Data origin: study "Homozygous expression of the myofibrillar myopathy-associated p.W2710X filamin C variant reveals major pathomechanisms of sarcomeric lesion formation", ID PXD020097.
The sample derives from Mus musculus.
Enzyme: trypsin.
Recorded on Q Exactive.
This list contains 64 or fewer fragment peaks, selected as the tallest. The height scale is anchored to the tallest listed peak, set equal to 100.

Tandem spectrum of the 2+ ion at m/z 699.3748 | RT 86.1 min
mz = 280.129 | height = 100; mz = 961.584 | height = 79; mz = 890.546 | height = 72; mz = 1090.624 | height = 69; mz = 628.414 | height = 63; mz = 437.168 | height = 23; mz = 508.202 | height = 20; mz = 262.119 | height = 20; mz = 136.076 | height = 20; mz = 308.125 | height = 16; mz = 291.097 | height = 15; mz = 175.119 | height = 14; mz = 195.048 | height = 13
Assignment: [+57.0215]-SYEAYVLNIIR - 0.65
Explained peaks:
175.119 → y1 +R
628.414 → y5
890.546 → y7 +YV
961.584 → y8 +A
1090.624 → y9 +E
308.125 → b2 +[+57.0215]-SY
437.168 → b3 +E
508.202 → b4 +A
280.129 → a2
136.076 → imm. Y